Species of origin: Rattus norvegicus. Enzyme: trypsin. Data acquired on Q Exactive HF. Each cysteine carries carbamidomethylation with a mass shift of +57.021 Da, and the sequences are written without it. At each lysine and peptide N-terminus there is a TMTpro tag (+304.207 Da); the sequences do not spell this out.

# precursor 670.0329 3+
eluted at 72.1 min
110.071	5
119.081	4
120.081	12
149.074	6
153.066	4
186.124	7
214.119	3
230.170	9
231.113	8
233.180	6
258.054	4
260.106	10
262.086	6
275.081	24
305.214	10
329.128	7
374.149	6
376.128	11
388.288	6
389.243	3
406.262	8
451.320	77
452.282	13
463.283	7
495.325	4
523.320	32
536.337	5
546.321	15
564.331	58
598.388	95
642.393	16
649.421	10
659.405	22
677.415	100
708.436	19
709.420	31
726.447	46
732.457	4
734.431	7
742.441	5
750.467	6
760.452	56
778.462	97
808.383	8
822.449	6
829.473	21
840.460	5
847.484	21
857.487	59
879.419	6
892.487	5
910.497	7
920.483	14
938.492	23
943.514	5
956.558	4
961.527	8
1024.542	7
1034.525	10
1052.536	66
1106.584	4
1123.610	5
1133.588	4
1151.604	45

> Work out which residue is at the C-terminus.
It is lysine (K).

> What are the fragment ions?
451.32 (y1); 598.39 (y2); 726.45 (y3); 857.49 (y4); 956.56 (y5); 406.26 (b1); 463.28 (b2); 564.33 (b3); 677.42 (b4); 778.46 (b5); 938.49 (b6); 1052.54 (b7); 1151.60 (b8); 708.44 (y3-H2O); 709.42 (y3-NH3); 840.46 (y4-NH3); 546.32 (b3-H2O); 659.41 (b4-H2O); 760.45 (b5-H2O); 920.48 (b6-H2O); 1034.53 (b7-H2O); 1133.59 (b8-H2O); 536.34 (a3); 649.42 (a4); 750.47 (a5); 910.50 (a6); 1024.54 (a7); 1123.61 (a8); 186.12 (internal-NV-CO); 214.12 (internal-NV); 260.11 (internal-MQ); 262.09 (internal-TC); 275.08 (internal-CN); 374.15 (internal-CNV); 376.13 (internal-TCN); 120.08 (imm. F); 305.21 (tag ion)

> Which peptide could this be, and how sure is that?
* TGTLTCNVMQFK [0.99]

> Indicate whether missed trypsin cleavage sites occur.
It has none.

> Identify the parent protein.
Phospholipid-transporting ATPase (Atp8a1, A6JDA0), residues 411 to 422.